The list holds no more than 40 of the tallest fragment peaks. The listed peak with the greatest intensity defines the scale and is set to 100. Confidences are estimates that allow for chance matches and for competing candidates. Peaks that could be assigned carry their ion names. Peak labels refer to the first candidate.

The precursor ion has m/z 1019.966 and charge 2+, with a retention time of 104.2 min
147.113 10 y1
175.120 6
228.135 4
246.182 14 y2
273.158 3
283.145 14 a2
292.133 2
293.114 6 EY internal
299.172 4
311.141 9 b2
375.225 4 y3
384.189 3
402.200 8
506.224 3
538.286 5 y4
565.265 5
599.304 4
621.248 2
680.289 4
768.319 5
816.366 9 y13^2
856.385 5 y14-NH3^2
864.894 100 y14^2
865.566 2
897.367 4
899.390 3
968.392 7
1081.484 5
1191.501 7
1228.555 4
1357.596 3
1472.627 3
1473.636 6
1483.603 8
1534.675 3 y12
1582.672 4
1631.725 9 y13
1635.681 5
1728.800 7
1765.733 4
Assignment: YFPPGNFQEEYEYEVK - fairly confident, 90%
Chemical formula: C97H127N19O30; Monoisotopic mass: 2037.8996 Da; Bond coverage: 7 of 15; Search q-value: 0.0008; Order taken from the database: Y1-F2, G5-E12

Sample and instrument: In terms of species, the sample is from Nematostella vectensis. The sample: material: whole polyps (3 females pooled); strain: North Carolina population; treatment: control (20 °C, normal conditions). enzyme=trypsin. Peptides were fragmented with HCD and the spectra were recorded on Q Exactive.